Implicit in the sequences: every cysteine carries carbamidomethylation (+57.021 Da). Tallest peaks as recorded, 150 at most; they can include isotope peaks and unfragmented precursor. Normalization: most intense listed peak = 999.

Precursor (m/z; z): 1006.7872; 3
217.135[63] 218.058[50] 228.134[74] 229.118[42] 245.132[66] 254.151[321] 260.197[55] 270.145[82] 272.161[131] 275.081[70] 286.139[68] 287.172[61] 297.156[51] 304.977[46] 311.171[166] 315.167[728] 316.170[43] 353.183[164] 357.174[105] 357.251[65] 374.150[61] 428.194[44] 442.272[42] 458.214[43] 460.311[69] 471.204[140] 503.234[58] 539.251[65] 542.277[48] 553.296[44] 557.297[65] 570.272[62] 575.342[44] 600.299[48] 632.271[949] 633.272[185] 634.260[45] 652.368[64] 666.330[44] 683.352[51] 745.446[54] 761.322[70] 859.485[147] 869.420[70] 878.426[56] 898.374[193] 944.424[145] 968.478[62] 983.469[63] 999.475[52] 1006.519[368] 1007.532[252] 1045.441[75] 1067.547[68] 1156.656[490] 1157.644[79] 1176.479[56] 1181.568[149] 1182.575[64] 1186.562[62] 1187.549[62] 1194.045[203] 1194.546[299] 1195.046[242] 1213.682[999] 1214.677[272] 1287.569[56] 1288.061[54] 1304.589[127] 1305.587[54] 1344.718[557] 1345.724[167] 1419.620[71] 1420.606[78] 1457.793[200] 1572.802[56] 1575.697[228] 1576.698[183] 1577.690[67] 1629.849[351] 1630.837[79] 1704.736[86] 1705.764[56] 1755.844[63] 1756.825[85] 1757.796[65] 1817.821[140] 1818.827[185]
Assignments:
761.322 → y7+
898.374 → y8+ +H
1045.441 → y9+ +F
1176.479 → y10+ +M
1304.589 → y11+ +K
1419.620 → y12+ +D
1575.697 → y14+ +GV
1704.736 → y15+ +E
1817.821 → y16+ +L
315.167 → b3+ +SNL
503.234 → b5+ +MG
632.271 → b6+ +E
1194.045 → b21++
297.156 → b3-H2O+
428.194 → b4-H2O+
287.172 → a3+
275.081 → internal GCG
286.139 → internal EGV
311.171 → internal PVN
374.150 → internal VNC
471.204 → internal PVNC
570.272 → internal PVNCV
683.352 → internal PVNCVL
316.170 → b3+ isotope
633.272 → b6+ isotope
1194.546 → b21++ isotope
1195.046 → b21++ 2nd isotope
1305.587 → y11+ isotope
1576.698 → y14+ isotope
1577.690 → y14+ 2nd isotope
1818.827 → y16+ isotope
Peptide candidates:
  SNLMGEPVNCVLEGVDKMFHEPIGCGE, probability 0.99
Mods: only the fixed ones
Mass error: +0.2 ppm
Share of listed intensity explained: 41%
Backbone bonds with an ion: 13 of 26
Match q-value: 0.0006
Species: Dreissena polymorpha
Specificity: one end was not made by the enzyme
Order taken from the database: S1-L3, M4-G5, P7-V11, G14-V15, P22-E27

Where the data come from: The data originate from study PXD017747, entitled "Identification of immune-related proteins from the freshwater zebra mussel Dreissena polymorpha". The sample derives from Dreissena polymorpha. The protease here was trypsin. Instrument: Q Exactive HF.